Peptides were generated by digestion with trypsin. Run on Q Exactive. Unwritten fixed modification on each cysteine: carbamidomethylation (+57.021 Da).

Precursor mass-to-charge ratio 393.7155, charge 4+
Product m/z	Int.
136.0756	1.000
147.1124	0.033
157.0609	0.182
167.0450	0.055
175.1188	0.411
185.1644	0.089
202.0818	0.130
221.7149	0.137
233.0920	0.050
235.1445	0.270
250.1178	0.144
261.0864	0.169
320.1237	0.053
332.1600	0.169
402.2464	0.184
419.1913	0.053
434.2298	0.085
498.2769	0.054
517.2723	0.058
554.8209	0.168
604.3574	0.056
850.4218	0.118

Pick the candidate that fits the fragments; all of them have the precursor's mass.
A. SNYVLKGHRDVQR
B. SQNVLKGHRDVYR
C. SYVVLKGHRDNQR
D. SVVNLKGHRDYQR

Choose A, SNYVLKGHRDVQR. Matching the b and y ions to the spectrum gives 8 for A, 1 for B, 1 for C and 1 for D.

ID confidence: 0.99
Fragment ions:
mz,ion
136.08,imm Y
175.12,y1
202.08,b2
402.25,y3
434.23,y7++
498.28,y8++
517.27,y4
554.82,y9++
604.36,y10++
850.42,y7-NH3